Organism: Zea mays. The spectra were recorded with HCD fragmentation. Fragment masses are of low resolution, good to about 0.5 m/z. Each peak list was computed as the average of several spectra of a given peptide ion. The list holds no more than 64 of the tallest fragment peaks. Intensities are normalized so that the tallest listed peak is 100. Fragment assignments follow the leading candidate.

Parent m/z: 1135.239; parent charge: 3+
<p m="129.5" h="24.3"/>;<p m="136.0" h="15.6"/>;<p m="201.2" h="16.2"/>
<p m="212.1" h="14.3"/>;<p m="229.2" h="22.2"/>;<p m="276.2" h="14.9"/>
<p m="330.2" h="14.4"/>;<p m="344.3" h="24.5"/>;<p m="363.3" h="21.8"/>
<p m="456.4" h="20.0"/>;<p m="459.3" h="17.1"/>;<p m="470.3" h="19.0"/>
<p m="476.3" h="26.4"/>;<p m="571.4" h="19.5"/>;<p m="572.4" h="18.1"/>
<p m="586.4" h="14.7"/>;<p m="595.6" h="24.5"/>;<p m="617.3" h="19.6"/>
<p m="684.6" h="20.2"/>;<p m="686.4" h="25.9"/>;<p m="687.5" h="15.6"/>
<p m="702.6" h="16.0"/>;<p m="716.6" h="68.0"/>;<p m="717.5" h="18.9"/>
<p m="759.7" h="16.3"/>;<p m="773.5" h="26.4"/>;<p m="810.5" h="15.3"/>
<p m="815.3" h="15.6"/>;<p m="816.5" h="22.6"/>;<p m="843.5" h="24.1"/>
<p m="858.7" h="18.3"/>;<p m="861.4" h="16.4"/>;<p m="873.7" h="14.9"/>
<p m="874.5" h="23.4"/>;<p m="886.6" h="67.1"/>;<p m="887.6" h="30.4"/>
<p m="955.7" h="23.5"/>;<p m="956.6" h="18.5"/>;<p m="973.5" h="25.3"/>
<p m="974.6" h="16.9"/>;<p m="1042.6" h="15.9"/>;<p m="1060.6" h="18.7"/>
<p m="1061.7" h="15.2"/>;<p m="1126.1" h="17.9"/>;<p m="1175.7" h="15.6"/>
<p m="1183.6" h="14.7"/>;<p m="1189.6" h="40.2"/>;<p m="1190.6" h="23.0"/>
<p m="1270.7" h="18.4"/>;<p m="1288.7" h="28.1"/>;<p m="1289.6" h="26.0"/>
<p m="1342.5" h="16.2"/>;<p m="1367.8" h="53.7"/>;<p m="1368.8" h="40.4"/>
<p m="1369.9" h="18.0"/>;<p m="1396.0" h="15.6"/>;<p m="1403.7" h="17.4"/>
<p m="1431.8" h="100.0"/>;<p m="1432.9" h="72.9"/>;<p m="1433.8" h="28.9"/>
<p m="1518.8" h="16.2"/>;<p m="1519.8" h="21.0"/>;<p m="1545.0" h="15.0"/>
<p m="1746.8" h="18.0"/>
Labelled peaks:
276.2 → y2 +EK
363.3 → y3 +S
476.3 → y4 +L
702.6 → y6 +LI
1431.8 → y12
716.6 → y12^2
1545.0 → y13 +I
456.4 → b4
571.4 → b5 +D
686.4 → b6 +D
773.5 → b7 +S
886.6 → b8 +I
973.5 → b9 +S
1060.6 → b10 +S
1189.6 → b11 +E
595.6 → b11^2
1288.7 → b12 +V
1403.7 → b13 +D
1518.8 → b14 +D
816.5 → b15^2 +I
1746.8 → b16 +D
459.3 → y4-NH3
1042.6 → b10-H2O
1270.7 → b12-H2O
887.6 → b8 iso1
974.6 → b9 iso1
1061.7 → b10 iso1
1190.6 → b11 iso1
1289.6 → b12 iso1
1432.9 → y12 iso1
Matches:
  RSVIDDSISSEVDDIDIIPNEEM[Oxidation]LLILSEK, 99%
Formula: C145H243N35O56S
Monoisotopic mass: 3402.6964 Da
Bond coverage: 19 of 29